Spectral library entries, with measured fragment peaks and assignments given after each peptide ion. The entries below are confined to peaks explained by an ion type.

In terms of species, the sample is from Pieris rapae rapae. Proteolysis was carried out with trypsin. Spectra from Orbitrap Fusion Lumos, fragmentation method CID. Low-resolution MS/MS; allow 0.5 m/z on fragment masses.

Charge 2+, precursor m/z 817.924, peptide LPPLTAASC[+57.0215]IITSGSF
1137.54 (100) b11+
1138.56 (80) b11+ M+1
808.73 (72) prec-H2O++
664.35 (53) b7+
498.10 (52) y5+
1024.46 (51) b10+
971.25 (35) y9+
1025.35 (32) b10+ M+1
1238.56 (29) b12+
1113.41 (28) y11+
665.29 (27) b7+ M+1
611.20 (27) y6+
751.33 (26) b8+
421.28 (24) b4+
972.36 (24) y9+ M+1
397.02 (20) y4+
593.19 (20) b6+ or y6-H2O+
1327.51 (19) y13+
Match confidence: very high, 98%